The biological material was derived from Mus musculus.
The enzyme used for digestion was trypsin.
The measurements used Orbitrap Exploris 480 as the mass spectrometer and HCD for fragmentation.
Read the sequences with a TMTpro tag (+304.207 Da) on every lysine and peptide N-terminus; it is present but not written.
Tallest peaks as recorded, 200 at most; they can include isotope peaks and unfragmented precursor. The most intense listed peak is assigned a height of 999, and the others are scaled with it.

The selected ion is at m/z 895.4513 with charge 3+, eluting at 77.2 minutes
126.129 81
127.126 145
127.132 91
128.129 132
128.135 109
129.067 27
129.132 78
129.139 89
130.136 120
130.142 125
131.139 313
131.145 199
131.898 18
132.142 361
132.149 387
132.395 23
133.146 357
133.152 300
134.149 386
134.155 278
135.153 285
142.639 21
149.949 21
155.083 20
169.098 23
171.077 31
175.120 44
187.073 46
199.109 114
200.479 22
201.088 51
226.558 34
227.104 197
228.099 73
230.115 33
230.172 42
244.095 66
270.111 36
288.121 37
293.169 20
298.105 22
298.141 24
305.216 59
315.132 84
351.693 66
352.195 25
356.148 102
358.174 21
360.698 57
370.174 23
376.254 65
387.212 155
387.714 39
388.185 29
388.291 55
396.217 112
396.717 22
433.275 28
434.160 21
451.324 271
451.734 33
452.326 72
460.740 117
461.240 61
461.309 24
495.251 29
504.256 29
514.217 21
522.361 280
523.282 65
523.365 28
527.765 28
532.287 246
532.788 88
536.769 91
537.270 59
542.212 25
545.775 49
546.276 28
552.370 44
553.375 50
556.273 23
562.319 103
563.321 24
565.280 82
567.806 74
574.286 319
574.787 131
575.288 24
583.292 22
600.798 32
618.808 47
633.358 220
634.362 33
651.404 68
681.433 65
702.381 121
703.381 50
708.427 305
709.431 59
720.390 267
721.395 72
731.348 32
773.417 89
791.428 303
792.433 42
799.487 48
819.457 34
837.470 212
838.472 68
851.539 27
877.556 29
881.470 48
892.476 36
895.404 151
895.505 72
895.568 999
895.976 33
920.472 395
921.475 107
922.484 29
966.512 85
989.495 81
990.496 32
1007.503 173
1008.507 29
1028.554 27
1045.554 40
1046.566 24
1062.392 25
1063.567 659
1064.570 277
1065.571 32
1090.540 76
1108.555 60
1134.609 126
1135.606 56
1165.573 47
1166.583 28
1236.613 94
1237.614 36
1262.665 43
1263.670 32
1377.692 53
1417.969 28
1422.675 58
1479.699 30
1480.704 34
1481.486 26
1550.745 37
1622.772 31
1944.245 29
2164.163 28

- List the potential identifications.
  AGEASAESTGAADGAAPEEGEAK - 99%

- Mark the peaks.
  126.129 -> tag reporter; 127.126 -> tag reporter; 127.132 -> tag reporter; 128.129 -> tag reporter; 128.135 -> tag reporter; 129.067 -> internal GA; 129.132 -> tag reporter; 129.139 -> tag reporter; 130.136 -> tag reporter; 130.142 -> tag reporter; 131.139 -> tag reporter; 131.145 -> tag reporter; 132.142 -> tag reporter; 132.149 -> tag reporter; 133.146 -> tag reporter; 133.152 -> tag reporter; 134.149 -> tag reporter; 134.155 -> tag reporter; 135.153 -> tag reporter; 169.098 -> internal AP; 187.073 -> internal GE; 199.109 -> internal PE-CO; 201.088 -> internal EA; 227.104 -> internal PE; 230.115 -> internal ASA; 244.095 -> internal ADG; 270.111 -> internal EAS-H2O; 288.121 -> internal EAS; 298.141 -> internal APE; 305.216 -> cleaved tag; 315.132 -> internal GAAD; 356.148 -> internal PEE; 376.254 -> b1; 433.275 -> b2; 451.324 -> y1; 452.326 -> y1 iso1; 522.361 -> y2; 523.282 -> y7-H2O(2+); 523.365 -> y2 iso1; 532.287 -> y7(2+); 532.788 -> y7(2+) iso1; 542.212 -> internal PEEGE; 562.319 -> b3; 563.321 -> b3 iso1; 567.806 -> y8(2+); 633.358 -> b4; 634.362 -> b4 iso1; 651.404 -> y3; 702.381 -> b5-H2O; 703.381 -> b5-H2O iso1; 708.427 -> y4; 709.431 -> y4 iso1; 720.390 -> b5; 721.395 -> b5 iso1; 773.417 -> b6-H2O; 791.428 -> b6; 792.433 -> b6 iso1; 819.457 -> y5-H2O; 837.470 -> y5; 838.472 -> y5 iso1; 892.476 -> a7; 920.472 -> b7; 921.475 -> b7 iso1; 922.484 -> b7 iso2; 966.512 -> y6; 989.495 -> b8-H2O; 990.496 -> b8-H2O iso1; 1007.503 -> b8; 1008.507 -> b8 iso1; 1045.554 -> y7-H2O; 1046.566 -> y7-H2O iso1; 1063.567 -> y7; 1064.570 -> y7 iso1; 1065.571 -> y7 iso2; 1090.540 -> b9-H2O; 1108.555 -> b9; 1134.609 -> y8; 1135.606 -> y8 iso1; 1165.573 -> b10; 1166.583 -> b10 iso1; 1236.613 -> b11; 1237.614 -> b11 iso1; 1262.665 -> y10; 1263.670 -> y10 iso1; 1377.692 -> y11; 1422.675 -> b13; 1479.699 -> b14; 1480.704 -> b14 iso1; 1550.745 -> b15